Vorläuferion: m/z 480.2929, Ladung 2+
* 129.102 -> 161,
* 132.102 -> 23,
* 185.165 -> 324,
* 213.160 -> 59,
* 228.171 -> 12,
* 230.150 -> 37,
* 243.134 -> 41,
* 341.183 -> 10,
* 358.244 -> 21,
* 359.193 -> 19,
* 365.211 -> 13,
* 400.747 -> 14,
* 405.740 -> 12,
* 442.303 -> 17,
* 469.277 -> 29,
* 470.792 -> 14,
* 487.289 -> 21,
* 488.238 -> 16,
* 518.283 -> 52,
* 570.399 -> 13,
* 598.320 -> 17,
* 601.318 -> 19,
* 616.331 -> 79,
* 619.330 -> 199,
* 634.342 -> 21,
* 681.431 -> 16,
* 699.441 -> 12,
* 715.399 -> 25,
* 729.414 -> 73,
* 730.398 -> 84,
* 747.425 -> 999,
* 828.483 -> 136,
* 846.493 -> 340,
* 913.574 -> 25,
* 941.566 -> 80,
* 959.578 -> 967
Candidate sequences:
#1 LVKTKEEL (confidence 99%)
Elemental formula: C43H78N10O14
Calculated monoisotopic mass: 958.5699 Da
Intensity explained: 88%
Cleavages seen: 7 of 7
Protein: Ezrin (EZR, P15311)
Position in protein: 456-463
Order taken from the database: none
Fragment ions:
m/z 132.102: y1
m/z 185.165: a2
m/z 213.160: b2
m/z 228.171: internal-VK
m/z 230.150: internal-KT
m/z 243.134: y2-H2O
m/z 341.183: internal-TKE-H2O
m/z 358.244: internal-KTK
m/z 359.193: internal-TKE
m/z 365.211: y6-H2O 2+
m/z 405.740: b7-H2O 2+
m/z 442.303: b4
m/z 487.289: internal-KTKE
m/z 488.238: internal-TKEE
m/z 518.283: y4
m/z 570.399: b5
m/z 601.318: y5-H2O
m/z 619.330: y5
m/z 681.431: b6-H2O
m/z 699.441: b6
m/z 729.414: y6-H2O
m/z 730.398: y6-NH3
m/z 747.425: y6
m/z 828.483: b7
m/z 846.493: y7
m/z 959.578: precursor

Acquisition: Organism of origin: Homo sapiens. Experimental condition: material: primary tumor tissue (colon); clinical group: colorectal signet ring cell carcinoma; extract: HLA class I peptides (W6/32 immunoprecipitation). The spectra come from peptides that were not subjected to protease digestion. The instrument was Orbitrap Ascend.